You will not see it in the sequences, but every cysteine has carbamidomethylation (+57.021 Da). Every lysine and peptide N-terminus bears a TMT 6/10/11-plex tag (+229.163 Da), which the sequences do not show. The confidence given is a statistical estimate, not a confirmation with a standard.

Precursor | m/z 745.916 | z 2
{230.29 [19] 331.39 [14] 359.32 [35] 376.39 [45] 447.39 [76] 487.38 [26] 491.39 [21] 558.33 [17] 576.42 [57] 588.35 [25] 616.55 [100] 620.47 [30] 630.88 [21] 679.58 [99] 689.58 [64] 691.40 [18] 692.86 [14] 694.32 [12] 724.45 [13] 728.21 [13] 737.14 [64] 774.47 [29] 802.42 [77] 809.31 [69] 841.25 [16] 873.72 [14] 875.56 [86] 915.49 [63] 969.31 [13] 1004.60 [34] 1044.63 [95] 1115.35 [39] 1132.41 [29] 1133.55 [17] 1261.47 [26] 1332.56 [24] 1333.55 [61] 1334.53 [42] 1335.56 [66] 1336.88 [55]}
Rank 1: EQEWIEAK - 99%
Calculated mass: 1489.8182 Da
Source protein: Prolyl 3-hydroxylase 3 (P3H3, Q8IVL6)
Residues: 681-688
Taxon: Homo sapiens
Neutral mass: 1489.817 Da
Assignments:
- 331.39: a1
- 359.32: b1
- 376.39: y1
- 447.39: y2
- 487.38: b2
- 576.42: y3
- 588.35: a3
- 616.55: b3
- 689.58: y4
- 737.14: precursor-H2O^2
- 774.47: a4
- 802.42: b4
- 875.56: y5
- 915.49: b5
- 1004.60: y6
- 1044.63: b6

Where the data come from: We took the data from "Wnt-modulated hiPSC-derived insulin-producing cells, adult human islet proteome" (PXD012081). Organism: Homo sapiens. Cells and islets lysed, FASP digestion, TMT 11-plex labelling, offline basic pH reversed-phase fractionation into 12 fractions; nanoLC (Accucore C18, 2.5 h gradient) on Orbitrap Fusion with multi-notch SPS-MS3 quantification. The sample: run type: fraction series; material: hiPSC-derived pancreatic endocrine cells and adult pancreatic islets (mixed in TMT pool); extract: basic pH reversed-phase peptide fraction. Digestion protease: trypsin. Fragmentation was carried out by CID, with Orbitrap Fusion as the instrument. Low-resolution MS/MS; allow 0.5 m/z on fragment masses.